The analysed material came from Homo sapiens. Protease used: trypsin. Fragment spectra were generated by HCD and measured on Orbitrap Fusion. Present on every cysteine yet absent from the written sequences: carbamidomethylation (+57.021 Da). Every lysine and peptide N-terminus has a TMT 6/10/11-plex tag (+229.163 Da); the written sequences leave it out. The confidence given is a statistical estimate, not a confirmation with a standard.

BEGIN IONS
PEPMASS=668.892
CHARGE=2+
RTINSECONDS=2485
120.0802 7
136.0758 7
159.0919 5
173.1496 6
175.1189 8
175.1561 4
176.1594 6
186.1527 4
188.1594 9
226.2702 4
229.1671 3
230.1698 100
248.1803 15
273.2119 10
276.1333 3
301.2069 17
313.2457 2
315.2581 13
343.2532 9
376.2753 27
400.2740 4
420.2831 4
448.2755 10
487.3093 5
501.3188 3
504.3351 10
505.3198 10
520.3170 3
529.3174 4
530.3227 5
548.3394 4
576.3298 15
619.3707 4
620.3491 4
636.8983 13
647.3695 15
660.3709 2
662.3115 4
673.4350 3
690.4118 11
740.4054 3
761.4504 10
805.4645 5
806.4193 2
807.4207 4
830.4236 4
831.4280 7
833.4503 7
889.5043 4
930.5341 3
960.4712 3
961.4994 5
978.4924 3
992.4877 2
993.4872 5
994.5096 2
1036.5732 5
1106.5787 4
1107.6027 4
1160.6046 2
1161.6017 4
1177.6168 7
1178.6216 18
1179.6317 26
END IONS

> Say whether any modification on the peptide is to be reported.
No, none.

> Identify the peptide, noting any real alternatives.
AFQAWQK [almost certain]

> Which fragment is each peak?
376.2753	y1
504.3351	y2
690.4118	y3
761.4504	y4
889.5043	y5
1036.5732	y6
301.2069	b1
448.2755	b2
576.3298	b3
647.3695	b4
833.4503	b5
961.4994	b6
487.3093	y2-17
273.2119	a1
420.2831	a2
548.3394	a3
619.3707	a4
660.3709	parent-17^2
120.0802	F immonium
159.0919	W immonium
230.1698	intact tag

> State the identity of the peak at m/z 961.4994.
It is b6 at m/z 961.4994: the first 6 residues (AFQAWQ), charge 1+.

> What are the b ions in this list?
b1, b2, b3, b4, b5 and b6.